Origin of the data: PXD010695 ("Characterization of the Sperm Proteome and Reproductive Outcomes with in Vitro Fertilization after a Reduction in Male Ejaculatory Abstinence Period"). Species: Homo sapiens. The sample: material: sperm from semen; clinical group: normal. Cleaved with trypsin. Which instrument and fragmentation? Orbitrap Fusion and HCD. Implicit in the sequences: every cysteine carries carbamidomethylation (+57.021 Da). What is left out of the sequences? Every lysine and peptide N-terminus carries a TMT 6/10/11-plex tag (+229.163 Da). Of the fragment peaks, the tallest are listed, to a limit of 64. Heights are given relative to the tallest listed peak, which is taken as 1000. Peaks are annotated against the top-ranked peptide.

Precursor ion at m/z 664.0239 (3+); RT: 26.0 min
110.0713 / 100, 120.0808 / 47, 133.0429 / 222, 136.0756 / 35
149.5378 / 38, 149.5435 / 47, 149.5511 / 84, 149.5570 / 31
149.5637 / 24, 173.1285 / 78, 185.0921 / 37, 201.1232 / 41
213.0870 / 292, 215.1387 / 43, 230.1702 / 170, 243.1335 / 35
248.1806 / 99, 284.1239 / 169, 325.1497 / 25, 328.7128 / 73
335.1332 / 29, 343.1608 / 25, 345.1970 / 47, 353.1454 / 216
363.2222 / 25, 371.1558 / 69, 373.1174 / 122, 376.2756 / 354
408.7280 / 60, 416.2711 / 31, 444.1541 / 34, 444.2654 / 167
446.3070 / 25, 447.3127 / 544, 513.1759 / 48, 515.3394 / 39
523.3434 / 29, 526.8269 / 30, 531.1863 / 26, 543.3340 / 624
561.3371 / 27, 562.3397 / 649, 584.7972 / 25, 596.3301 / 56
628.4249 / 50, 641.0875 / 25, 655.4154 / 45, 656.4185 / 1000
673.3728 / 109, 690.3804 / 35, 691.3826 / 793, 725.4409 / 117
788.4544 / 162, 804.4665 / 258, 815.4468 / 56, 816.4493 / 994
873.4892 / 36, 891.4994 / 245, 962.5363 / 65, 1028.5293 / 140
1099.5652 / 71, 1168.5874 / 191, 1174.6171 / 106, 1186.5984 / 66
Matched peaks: 133.0429 immonium C(cam) | 173.1285 int SL-28 | 185.0921 int PD-28 | 201.1232 int SL | 213.0870 int PD | 215.1387 int LE-28 | 230.1702 whole tag | 243.1335 int LE | 284.1239 int PDA | 345.1970 b(1) | 371.1558 int PDAS | 373.1174 int CPD | 376.2756 y(1) | 416.2711 a(2) | 444.1541 int CPDA | 444.2654 b(2) | 447.3127 y(2) | 515.3394 a(3) | 543.3340 b(3) | 562.3397 y(3) | 628.4249 a(4) | 656.4185 b(4) | 673.3728 y(4)-18 | 691.3826 y(4) | 788.4544 a(5) | 804.4665 y(5) | 816.4493 b(5) | 873.4892 y(6)-18 | 891.4994 y(6) | 962.5363 y(7) | 1028.5293 b(7) | 1099.5652 b(8) | 1168.5874 b(9)-18 | 1174.6171 y(9) | 1186.5984 b(9)
Potential peptides:
* DVVICPDASLEDAK - confident, 99%
Protein's organism: Homo sapiens; Neutral mass: 1989.050 Da; Order not shown by the fragments: P6-D7